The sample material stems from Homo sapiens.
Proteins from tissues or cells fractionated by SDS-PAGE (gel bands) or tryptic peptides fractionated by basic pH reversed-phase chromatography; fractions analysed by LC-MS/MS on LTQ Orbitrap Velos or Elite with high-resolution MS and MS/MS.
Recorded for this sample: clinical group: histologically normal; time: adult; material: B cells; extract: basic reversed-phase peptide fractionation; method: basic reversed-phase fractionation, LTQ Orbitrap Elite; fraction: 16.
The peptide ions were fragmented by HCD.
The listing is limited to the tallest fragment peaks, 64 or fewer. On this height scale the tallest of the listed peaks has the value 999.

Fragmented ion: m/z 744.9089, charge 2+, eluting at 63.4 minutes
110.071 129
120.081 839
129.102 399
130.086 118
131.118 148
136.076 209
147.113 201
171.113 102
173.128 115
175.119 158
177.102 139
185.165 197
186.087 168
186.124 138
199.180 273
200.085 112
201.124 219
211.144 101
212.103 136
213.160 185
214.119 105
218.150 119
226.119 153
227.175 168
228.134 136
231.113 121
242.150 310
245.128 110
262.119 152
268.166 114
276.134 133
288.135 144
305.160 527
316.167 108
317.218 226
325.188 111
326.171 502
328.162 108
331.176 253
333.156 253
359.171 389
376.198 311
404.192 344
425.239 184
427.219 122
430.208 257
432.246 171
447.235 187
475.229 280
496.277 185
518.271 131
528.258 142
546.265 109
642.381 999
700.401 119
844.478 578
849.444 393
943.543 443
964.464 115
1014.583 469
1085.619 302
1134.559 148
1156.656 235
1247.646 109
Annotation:
| m/z | ion |
|---|---|
| 120.081 | immonium F |
| 129.102 | y(1)-H2O |
| 130.086 | y(1)-NH3 |
| 147.113 | y(1) |
| 171.113 | internal-AV |
| 186.087 | b(3) |
| 201.124 | y(2)-NH3 |
| 211.144 | internal-PL |
| 214.119 | internal-AAA |
| 218.150 | y(2) |
| 242.150 | internal-AAV |
| 262.119 | internal-GGF |
| 276.134 | internal-GFA |
| 305.160 | a(4) |
| 317.218 | y(3) |
| 326.171 | internal-PLD |
| 333.156 | b(4) |
| 376.198 | a(5) |
| 404.192 | b(5) |
| 425.239 | internal-PLDV |
| 427.219 | internal-TPLD |
| 432.246 | y(4) |
| 447.235 | a(6) |
| 475.229 | b(6) |
| 496.277 | internal-PLDVA |
| 518.271 | a(7) |
| 528.258 | b(7)-H2O |
| 546.265 | b(7) |
| 642.381 | y(6) |
| 844.478 | y(8) |
| 943.543 | y(9) |
| 1014.583 | y(10) |
| 1085.619 | y(11) |
| 1156.656 | y(12) |
Rank 1: AGGFAAAVTTPLDVAK 0.99
Formula: C67H109N17O21
Calculated mass: 1487.7984 Da
Explained intensity: 66%
Cleavages seen: 11 of 15